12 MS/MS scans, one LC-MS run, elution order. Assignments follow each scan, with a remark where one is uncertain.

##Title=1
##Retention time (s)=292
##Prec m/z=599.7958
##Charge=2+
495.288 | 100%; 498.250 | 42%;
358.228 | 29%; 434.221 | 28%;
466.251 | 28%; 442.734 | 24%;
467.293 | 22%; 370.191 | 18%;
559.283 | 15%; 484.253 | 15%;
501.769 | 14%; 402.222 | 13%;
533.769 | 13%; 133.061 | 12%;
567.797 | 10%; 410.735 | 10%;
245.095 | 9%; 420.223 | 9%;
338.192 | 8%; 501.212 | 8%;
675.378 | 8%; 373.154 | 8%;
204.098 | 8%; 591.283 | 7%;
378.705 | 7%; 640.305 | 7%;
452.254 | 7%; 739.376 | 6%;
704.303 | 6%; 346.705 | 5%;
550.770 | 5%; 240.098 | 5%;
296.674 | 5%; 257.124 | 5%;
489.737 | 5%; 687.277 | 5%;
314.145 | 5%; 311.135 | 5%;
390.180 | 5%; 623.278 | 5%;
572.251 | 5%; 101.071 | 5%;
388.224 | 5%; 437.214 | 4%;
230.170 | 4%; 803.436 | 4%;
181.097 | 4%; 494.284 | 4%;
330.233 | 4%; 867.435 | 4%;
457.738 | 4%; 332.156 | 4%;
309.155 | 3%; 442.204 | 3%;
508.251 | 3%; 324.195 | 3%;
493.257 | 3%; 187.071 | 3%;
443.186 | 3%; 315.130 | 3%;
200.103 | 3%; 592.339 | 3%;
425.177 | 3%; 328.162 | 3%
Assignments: 133.061 = y1 | 204.098 = y2 | 332.156 = y3 | 704.303 = y6 | 358.228 = b1 | 495.288 = b2 | 592.339 = b3 | 739.376 = b4 | 370.191 = b4++ | 867.435 = b5 | 434.221 = b5++ | 498.250 = b6++ | 533.769 = b7++ | 187.071 = y2-NH3 | 314.145 = y3-H2O | 315.130 = y3-NH3 | 442.204 = y4-H2O | 443.186 = y4-NH3 | 640.305 = y6-CH4SO | 687.277 = y6-NH3 | 675.378 = b4-CH4SO | 803.436 = b5-CH4SO | 489.737 = b6-NH3++ | 330.233 = a1 | 467.293 = a2 | 567.797 = parent-CH4SO++ | 591.283 = parent-NH3++ | 200.103 = internal QA | 245.095 = internal PM(ox) | 257.124 = internal QQ | 328.162 = internal QQA | 373.154 = internal PM(ox)Q | 501.212 = internal PM(ox)QQ | 572.251 = internal PM(ox)QQA | 101.071 = imm. Q | 230.170 = cleaved tag
Hits:
#1 (tmt)-QHPM(ox)QQAN 99%
Mods: a TMT 6/10/11-plex tag on the N-terminus and oxidation on M4 | Error: +0.6 ppm | Source protein: HPF/RaiA family ribosome-associated protein (DQK91_18340, A0A6P1ZBH0) | Taxon: Oceanidesulfovibrio marinus | Measured neutral mass: 1197.577 Da

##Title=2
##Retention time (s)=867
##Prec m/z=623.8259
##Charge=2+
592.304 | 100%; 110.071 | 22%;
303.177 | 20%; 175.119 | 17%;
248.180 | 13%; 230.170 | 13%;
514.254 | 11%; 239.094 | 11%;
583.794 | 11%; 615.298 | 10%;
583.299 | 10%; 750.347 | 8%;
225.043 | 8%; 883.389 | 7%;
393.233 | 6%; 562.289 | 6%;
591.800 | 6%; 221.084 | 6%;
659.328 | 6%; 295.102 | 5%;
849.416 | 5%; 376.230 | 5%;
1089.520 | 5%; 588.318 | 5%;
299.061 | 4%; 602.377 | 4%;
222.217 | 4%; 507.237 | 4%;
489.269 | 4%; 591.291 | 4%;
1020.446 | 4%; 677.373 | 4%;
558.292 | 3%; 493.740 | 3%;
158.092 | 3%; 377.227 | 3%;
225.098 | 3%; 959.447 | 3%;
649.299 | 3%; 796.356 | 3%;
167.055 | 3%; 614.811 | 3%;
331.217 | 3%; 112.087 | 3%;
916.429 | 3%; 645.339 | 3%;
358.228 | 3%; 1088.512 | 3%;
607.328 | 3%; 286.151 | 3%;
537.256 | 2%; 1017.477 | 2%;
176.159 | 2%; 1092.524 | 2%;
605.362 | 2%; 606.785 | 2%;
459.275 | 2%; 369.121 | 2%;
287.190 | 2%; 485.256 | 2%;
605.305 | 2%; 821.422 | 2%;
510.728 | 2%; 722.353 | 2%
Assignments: 175.119 = y1 | 659.328 = y6 | 916.429 = y9 | 331.217 = b1 | 459.275 = b3 | 588.318 = b4 | 645.339 = b5 | 959.447 = b8 | 158.092 = y1-NH3 | 112.087 = imm. R-NH3 | 230.170 = cleaved tag
Hits:
#1 (tmt)-TGAEGPC(cam)GIR 80%
#2 anything else 20%
Measured neutral mass: 1245.637 Da

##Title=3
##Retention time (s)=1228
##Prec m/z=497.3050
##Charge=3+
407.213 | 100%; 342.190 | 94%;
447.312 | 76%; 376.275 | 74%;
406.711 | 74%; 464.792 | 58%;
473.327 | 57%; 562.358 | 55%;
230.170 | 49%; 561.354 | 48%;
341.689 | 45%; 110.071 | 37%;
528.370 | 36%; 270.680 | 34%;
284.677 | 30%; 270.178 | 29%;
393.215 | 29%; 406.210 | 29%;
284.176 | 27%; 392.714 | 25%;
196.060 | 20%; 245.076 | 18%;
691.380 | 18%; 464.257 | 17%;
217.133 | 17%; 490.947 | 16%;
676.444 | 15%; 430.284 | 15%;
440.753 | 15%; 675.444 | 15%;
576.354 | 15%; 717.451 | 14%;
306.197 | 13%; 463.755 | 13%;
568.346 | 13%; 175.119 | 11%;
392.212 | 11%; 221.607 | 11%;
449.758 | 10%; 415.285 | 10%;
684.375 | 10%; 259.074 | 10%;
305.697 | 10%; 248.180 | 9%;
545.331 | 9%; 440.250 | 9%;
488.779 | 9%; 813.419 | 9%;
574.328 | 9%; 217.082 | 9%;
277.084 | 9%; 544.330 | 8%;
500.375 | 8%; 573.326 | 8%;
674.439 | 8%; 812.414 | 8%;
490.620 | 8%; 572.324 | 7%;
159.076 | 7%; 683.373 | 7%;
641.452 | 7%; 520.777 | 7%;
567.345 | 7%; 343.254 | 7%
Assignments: 376.275 = y1 | 447.312 = y2 | 576.354 = y3 | 691.380 = y4 | 415.285 = b2 | 528.370 = b3 | 641.452 = b4 | 430.284 = y2-NH3 | 500.375 = a3 | 230.170 = cleaved tag
Hits:
#1 K(tmt)GIISADEAK(tmt) 90%
#2 (tmt)-KGIISADEAK(tmt) 5%
The fragments leave the site open.
Mods: a TMT 6/10/11-plex tag on K1 and a TMT 6/10/11-plex tag on K10 | Error: +1.0 ppm | Source protein: Chemotaxis protein CheA (E8L03_05850, A0ABX6ND03) | Taxon: Oceanidesulfovibrio marinus | Measured neutral mass: 1488.893 Da

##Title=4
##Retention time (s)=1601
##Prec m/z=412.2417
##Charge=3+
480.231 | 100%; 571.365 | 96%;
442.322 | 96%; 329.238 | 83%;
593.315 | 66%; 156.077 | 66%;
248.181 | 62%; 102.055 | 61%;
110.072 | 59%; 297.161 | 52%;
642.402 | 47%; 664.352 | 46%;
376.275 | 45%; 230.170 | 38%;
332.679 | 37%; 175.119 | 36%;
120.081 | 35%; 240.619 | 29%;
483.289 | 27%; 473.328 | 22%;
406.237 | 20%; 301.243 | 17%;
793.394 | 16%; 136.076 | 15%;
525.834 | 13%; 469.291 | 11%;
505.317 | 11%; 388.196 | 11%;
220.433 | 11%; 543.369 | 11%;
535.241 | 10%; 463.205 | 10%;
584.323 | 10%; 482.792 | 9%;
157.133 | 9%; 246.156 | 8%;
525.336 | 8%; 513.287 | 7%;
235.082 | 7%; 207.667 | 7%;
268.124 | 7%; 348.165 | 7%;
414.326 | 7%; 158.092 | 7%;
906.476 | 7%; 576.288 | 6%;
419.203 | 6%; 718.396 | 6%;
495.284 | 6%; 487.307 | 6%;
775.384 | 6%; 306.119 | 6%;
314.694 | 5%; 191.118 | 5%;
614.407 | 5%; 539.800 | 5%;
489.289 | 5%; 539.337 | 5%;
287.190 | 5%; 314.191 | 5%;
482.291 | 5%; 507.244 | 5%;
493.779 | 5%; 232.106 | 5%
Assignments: 175.119 = y1 | 246.156 = y2 | 480.231 = y4 | 240.619 = y4++ | 593.315 = y5 | 297.161 = y5++ | 664.352 = y6 | 332.679 = y6++ | 793.394 = y7 | 906.476 = y8 | 329.238 = b1 | 442.322 = b2 | 571.365 = b3 | 642.402 = b4 | 495.284 = b7++ | 158.092 = y1-NH3 | 463.205 = y4-NH3 | 232.106 = y4-NH3++ | 576.288 = y5-NH3 | 775.384 = y7-H2O | 388.196 = y7-H2O++ | 301.243 = a1 | 414.326 = a2 | 543.369 = a3 | 614.407 = a4 | 406.237 = parent-H2O+++ | 235.082 = internal N(-nh3)H | 306.119 = internal N(-nh3)HA | 348.165 = internal LN(-nh3)H | 419.203 = internal ALN(-nh3)H | 102.055 = imm. E | 110.072 = imm. H | 230.170 = cleaved tag
Hits:
#1 (tmt)-VIEALN(-nh3)HAR 75%
#2 anything else 25%
Measured neutral mass: 1233.703 Da

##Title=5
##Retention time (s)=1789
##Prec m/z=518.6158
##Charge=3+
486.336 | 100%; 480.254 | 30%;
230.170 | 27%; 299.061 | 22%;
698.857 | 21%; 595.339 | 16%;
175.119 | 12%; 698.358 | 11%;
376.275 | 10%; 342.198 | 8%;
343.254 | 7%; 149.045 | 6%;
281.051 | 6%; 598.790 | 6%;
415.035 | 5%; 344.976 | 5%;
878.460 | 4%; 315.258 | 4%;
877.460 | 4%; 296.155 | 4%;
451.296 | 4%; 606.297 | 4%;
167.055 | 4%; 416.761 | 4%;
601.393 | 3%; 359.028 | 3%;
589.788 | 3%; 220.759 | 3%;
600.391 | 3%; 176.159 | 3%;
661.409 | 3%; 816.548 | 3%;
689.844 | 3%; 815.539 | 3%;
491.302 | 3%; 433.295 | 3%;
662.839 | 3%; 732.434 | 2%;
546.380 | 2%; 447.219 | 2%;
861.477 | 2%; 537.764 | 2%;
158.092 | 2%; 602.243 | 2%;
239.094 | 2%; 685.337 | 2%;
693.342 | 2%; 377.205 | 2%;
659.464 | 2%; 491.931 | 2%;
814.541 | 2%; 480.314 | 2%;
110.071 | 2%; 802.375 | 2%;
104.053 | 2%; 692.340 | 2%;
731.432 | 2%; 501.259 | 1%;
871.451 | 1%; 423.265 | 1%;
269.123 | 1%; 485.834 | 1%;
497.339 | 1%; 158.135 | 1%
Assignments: 376.275 = y1 | 491.302 = y2 | 661.409 = y4 | 480.254 = y6++ | 537.764 = y7++ | 606.297 = y8++ | 343.254 = b1 | 480.314 = b2 | 595.339 = b3 | 447.219 = b5++ | 589.788 = b8++ | 315.258 = a1 | 110.071 = imm. H | 230.170 = cleaved tag
Hits:
#1 (tmt)-IHDFEGIDK(tmt) with a sodium ion in place of a proton (+21.982 Da) (unlocalised) 90%
Source protein: Iron-containing alcohol dehydrogenase (DQK91_21595, A0A6P1Z9T4) | Taxon: Oceanidesulfovibrio marinus | Measured neutral mass: 1552.826 Da

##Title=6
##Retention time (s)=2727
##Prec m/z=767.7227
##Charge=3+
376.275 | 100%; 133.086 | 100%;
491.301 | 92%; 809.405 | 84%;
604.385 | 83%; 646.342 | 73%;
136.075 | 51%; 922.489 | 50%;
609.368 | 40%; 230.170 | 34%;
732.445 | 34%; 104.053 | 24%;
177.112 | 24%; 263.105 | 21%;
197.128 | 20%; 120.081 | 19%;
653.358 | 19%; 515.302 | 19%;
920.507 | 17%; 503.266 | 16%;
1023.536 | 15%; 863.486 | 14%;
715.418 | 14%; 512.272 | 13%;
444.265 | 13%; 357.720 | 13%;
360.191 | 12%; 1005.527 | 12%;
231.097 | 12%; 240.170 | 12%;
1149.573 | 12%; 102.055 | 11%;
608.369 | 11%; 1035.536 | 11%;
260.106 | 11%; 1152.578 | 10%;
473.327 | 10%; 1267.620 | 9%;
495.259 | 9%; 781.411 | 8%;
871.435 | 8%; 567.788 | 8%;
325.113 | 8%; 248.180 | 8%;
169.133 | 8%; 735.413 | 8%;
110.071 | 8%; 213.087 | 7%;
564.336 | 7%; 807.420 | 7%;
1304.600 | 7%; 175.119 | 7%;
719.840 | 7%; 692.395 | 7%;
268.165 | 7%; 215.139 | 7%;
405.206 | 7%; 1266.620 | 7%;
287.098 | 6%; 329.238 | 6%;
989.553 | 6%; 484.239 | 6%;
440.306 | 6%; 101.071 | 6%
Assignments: 376.275 = y1 | 491.301 = y2 | 604.385 = y3 | 732.445 = y4 | 863.486 = y5 | 920.507 = y6 | 1035.536 = y7 | 1149.573 = y8 | 329.238 = b1 | 444.265 = b2 | 515.302 = b3 | 646.342 = b4 | 809.405 = b5 | 922.489 = b6 | 1023.536 = b7 | 1152.578 = b8 | 1266.620 = b9 | 715.418 = y4-NH3 | 357.720 = y4-H2O++ | 1005.527 = b7-H2O | 781.411 = a5 | 197.128 = internal LT-H2O | 213.087 = internal TE-H2O | 215.139 = internal LT | 231.097 = internal TE | 260.106 = internal MQ | 287.098 = internal NN(deam)G | 101.071 = imm. Q | 102.055 = imm. E | 104.053 = imm. M | 136.075 = imm. Y | 230.170 = cleaved tag | 1267.620 = b9 iso1
Hits:
#1 (tmt)-VDAMYLTENN(deam)GMQLDK(tmt) 98%
Mods: a TMT 6/10/11-plex tag on the N-terminus, deamidation on N10 and a TMT 6/10/11-plex tag on K16 | Error: +1.2 ppm | Source protein: ABC transporter substrate-binding protein (DQK91_00805, A0A6P1ZPN6) | Taxon: Oceanidesulfovibrio marinus | Measured neutral mass: 2300.146 Da

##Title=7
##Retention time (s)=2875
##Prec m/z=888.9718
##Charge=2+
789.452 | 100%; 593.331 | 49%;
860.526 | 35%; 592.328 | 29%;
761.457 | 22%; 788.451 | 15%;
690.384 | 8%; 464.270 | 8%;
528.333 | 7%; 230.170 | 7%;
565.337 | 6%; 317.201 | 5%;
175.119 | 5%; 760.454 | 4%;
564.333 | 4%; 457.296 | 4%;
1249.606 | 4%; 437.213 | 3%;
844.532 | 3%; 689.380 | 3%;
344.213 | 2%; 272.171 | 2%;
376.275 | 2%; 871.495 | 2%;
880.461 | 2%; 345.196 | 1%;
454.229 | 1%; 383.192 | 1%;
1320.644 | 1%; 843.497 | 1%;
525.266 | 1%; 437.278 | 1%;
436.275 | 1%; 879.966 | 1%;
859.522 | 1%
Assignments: 175.119 = y1 | 437.213 = y3 | 1249.606 = y11 | 1320.644 = y12 | 344.213 = b1 | 457.296 = b2 | 528.333 = b3 | 879.966 = parent-H2O++ | 880.461 = parent-NH3++ | 230.170 = cleaved tag
Hits:
#1 (tmt)-NLAPGLSTLEDFN(deam)R 70%
#2 anything else 30%
Measured neutral mass: 1775.929 Da

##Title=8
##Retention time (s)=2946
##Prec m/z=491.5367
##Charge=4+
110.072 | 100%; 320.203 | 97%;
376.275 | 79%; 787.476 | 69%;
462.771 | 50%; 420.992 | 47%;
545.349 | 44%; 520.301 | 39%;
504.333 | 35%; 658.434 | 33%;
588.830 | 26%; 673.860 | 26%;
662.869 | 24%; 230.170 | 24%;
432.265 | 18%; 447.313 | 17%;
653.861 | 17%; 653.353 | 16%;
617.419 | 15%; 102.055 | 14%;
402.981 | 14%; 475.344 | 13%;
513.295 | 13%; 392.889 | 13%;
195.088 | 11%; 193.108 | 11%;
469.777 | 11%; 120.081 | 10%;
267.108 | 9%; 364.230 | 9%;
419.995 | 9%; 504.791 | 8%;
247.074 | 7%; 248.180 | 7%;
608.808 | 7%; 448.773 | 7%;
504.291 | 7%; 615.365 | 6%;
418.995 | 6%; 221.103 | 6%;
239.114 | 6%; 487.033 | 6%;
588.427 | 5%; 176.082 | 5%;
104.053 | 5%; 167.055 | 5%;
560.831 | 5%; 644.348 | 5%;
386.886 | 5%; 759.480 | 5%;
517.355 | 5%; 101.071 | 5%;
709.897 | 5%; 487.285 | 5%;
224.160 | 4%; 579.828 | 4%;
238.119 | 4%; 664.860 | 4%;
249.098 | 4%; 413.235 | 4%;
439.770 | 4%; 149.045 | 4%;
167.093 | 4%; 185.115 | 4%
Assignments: 376.275 = y1 | 447.313 = y2 | 224.160 = y2++ | 504.333 = y3 | 617.419 = y4 | 413.235 = y6++ | 469.777 = y7++ | 520.301 = y8++ | 588.830 = y9++ | 392.889 = y9+++ | 653.353 = y10++ | 709.897 = y11++ | 432.265 = b2 | 545.349 = b3 | 658.434 = b4 | 787.476 = b5 | 462.771 = b6++ | 513.295 = b7++ | 673.860 = b10++ | 579.828 = y9-H2O++ | 644.348 = y10-H2O++ | 504.291 = b7-H2O++ | 560.831 = b8-H2O++ | 664.860 = b10-H2O++ | 517.355 = a3 | 759.480 = a5 | 487.033 = parent-H2O++++ | 487.285 = parent-NH3++++ | 221.103 = internal HT-H2O | 239.114 = internal HT | 249.098 = internal EH-H2O | 267.108 = internal EH | 102.055 = imm. E | 110.072 = imm. H | 230.170 = cleaved tag | 504.791 = b7-H2O++ iso1
Hits:
#1 (tmt)-TTLLEHTLADLGAK(tmt) + a sodium ion in place of a proton (+21.982 Da) (site open) 90%
Source protein: Hydrogenase accessory protein HypB (hypB, A0A6P1ZDI0) | Taxon: Oceanidesulfovibrio marinus | Measured neutral mass: 1962.118 Da

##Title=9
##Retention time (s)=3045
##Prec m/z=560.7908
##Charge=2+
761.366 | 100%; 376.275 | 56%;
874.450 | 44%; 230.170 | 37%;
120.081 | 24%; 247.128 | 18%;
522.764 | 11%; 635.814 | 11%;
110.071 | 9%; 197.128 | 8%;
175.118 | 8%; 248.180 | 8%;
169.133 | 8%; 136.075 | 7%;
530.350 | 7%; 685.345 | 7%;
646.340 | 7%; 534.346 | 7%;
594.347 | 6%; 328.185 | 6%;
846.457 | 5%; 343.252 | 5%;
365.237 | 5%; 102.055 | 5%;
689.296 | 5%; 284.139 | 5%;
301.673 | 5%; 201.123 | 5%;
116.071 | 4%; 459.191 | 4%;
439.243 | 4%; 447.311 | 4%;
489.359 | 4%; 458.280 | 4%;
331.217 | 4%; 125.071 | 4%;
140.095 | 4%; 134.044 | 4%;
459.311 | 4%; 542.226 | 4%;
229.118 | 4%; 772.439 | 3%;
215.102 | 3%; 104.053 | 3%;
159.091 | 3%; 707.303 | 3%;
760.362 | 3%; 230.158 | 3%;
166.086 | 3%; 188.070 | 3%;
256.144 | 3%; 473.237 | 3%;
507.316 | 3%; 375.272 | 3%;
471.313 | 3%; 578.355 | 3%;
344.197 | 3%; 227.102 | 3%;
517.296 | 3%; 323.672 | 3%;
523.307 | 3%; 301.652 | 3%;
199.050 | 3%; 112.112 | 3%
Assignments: 134.044 = y1 | 247.128 = y2 | 331.217 = b1 | 517.296 = b2 | 646.340 = b3 | 761.366 = b4 | 874.450 = b5 | 229.118 = y2-H2O | 846.457 = a5 | 102.055 = imm. E | 159.091 = imm. W | 230.170 = cleaved tag
Hits:
#1 (tmt)-TWEDLLD 98%
Mods: a TMT 6/10/11-plex tag on the N-terminus | Error: +1.7 ppm | Measured neutral mass: 1119.567 Da

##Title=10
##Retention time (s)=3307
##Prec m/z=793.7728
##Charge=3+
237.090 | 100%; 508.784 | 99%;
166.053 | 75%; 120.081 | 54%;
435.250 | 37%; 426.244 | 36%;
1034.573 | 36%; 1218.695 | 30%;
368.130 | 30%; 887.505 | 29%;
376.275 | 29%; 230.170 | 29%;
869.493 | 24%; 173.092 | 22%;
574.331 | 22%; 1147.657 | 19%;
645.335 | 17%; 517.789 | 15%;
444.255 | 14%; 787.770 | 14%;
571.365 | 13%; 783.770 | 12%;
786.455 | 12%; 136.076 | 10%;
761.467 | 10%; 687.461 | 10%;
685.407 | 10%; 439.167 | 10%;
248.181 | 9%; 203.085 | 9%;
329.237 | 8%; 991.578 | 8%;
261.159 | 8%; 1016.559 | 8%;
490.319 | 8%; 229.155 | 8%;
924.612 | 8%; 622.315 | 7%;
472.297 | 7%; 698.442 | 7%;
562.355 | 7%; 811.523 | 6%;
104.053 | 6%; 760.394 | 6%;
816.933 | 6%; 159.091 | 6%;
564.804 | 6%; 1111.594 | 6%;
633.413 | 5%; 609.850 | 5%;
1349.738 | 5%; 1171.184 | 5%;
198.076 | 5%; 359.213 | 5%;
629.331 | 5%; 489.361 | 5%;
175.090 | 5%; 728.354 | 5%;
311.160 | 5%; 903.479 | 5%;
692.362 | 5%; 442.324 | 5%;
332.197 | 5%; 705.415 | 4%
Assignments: 376.275 = y1 | 490.319 = y2 | 991.578 = y7 | 622.315 = y9++ | 728.354 = y11++ | 329.237 = b1 | 442.324 = b2 | 698.442 = b5 | 811.523 = b6 | 924.612 = b7 | 787.770 = parent-H2O+++ | 120.081 = imm. F | 230.170 = cleaved tag
Hits:
#1 (tmt)-VIAGQLLPDDVPFSAVNK(tmt) plus a calcium ion in place of two protons (+37.947 Da), site not determined 75%
#2 anything else 25%
Measured neutral mass: 2378.297 Da

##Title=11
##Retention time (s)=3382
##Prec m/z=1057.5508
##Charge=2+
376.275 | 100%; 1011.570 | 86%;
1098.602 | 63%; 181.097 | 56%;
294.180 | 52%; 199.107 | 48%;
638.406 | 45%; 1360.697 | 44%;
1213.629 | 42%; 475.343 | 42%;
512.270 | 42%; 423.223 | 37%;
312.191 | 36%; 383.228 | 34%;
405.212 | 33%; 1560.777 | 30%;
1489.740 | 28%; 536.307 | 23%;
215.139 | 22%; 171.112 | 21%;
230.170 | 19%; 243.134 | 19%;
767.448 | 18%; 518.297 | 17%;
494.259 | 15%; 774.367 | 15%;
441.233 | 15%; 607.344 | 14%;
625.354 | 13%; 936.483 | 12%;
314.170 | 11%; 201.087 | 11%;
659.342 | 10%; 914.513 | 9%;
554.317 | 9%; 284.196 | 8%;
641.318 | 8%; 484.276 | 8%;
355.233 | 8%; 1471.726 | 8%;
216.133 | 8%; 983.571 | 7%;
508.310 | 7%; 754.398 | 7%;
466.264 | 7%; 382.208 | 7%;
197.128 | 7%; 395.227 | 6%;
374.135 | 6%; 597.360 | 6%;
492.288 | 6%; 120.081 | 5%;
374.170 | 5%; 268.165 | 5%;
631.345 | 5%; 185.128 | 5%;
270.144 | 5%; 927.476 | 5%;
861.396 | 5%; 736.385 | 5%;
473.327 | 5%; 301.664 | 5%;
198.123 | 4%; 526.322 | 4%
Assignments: 376.275 = y1 | 475.343 = y2 | 638.406 = y3 | 767.448 = y4 | 914.513 = y5 | 1011.570 = y6 | 1098.602 = y7 | 1213.629 = y8 | 1360.697 = y9 | 1489.740 = y10 | 1560.777 = y11 | 936.483 = y14++ | 243.134 = b2 | 441.233 = b4 | 554.317 = b5 | 625.354 = b6 | 754.398 = b7 | 1471.726 = y10-H2O | 927.476 = y14-H2O++ | 423.223 = b4-H2O | 536.307 = b5-H2O | 607.344 = b6-H2O | 736.385 = b7-H2O | 215.139 = a2 | 312.191 = a3 | 526.322 = a5 | 597.360 = a6 | 171.112 = internal PT-CO | 181.097 = internal PT-H2O | 185.128 = internal LA | 199.107 = internal PT | 201.087 = internal AE | 314.170 = internal LAE | 374.170 = internal PFE | 383.228 = internal PTLA | 512.270 = internal PTLAE | 659.342 = internal PTLAEF | 120.081 = imm. F | 230.170 = cleaved tag
Hits:
#1 ELPTLAEFDSPFEYVK(tmt) 99%
Mods: a TMT 6/10/11-plex tag on K16 | Error: +2.3 ppm | Source protein: dTDP-4-dehydrorhamnose 3,5-epimerase (rfbC, A0A6P1ZQ69) | Taxon: Oceanidesulfovibrio marinus | Measured neutral mass: 2113.087 Da

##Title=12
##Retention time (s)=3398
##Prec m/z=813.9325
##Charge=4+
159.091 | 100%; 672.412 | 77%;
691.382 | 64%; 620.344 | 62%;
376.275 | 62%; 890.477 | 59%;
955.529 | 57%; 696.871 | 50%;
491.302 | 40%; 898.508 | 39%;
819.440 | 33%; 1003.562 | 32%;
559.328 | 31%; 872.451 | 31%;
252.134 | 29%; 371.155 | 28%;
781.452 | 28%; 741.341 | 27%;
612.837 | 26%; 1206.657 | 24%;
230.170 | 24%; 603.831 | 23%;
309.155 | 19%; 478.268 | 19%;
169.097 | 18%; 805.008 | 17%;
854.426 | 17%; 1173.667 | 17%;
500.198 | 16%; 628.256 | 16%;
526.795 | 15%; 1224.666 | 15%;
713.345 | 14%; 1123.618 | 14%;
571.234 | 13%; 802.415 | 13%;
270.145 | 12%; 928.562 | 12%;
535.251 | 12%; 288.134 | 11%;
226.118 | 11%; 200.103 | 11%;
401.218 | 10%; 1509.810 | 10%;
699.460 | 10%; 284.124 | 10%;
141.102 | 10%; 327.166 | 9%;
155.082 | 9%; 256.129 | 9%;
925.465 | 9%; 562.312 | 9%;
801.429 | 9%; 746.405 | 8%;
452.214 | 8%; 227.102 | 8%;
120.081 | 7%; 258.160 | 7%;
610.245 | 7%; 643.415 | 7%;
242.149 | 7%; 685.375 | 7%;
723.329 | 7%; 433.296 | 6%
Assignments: 376.275 = y1 | 491.302 = y2 | 620.344 = y3 | 691.382 = y4 | 819.440 = y5 | 890.477 = y6 | 1003.562 = y7 | 1173.667 = y9 | 872.451 = y15++ | 559.328 = b3 | 672.412 = b4 | 898.508 = b6 | 955.529 = b7 | 1123.618 = b9 | 1224.666 = b10 | 1509.810 = b12 | 801.429 = y5-H2O | 802.415 = y5-NH3 | 401.218 = y5-H2O++ | 1206.657 = b10-H2O | 141.102 = internal PA-CO | 155.082 = internal GP | 169.097 = internal PA | 200.103 = internal AQ | 226.118 = internal GPA | 227.102 = internal PE | 242.149 = internal AGL | 252.134 = internal PAT-H2O | 256.129 = internal PAS | 270.145 = internal PAT | 284.124 = internal PEG | 288.134 = internal TW | 327.166 = internal GPAT | 371.155 = internal PASD | 452.214 = internal PEGPA | 500.198 = internal PASDE | 571.234 = internal PASDEA | 159.091 = imm. W | 230.170 = cleaved tag
Hits:
#1 (tmt)-TLDLPEGPATWVPASDEAGLLAQAEDK(tmt) 99%
Mods: a TMT 6/10/11-plex tag on the N-terminus and a TMT 6/10/11-plex tag on K27 | Error: +1.3 ppm | Measured neutral mass: 3251.701 Da

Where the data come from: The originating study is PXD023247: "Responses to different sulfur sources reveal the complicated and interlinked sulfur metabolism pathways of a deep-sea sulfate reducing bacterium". Derived from Oceanidesulfovibrio marinus. The enzyme used for digestion was trypsin. Peptides were fragmented with HCD and the spectra were recorded on Q Exactive Plus.